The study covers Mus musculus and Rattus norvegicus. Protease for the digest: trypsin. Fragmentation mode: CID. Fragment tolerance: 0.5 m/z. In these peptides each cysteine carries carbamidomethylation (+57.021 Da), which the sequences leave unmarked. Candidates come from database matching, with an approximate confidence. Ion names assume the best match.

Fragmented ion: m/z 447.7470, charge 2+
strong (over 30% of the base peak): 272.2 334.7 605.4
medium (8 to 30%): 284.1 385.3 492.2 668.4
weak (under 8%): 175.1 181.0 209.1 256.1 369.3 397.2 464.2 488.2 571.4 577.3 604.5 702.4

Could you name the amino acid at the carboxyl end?
Arginine, i.e. R.

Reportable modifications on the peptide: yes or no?
Modifications to report: none.

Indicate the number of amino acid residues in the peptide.
The peptide has 7 residues.

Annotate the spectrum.
- 334.7: y_5++
- 272.2: y_2
- 605.4: b_5-H2O
- 385.3: y_3
- 492.2: b_4-H2O
- 668.4: y_5
- 209.1: b_2-H2O
- 571.4: y_4
- 175.1: y_1
- 702.4: b_6-H2O

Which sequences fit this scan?
1. EPPWLPR | 99%

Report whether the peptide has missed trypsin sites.
No.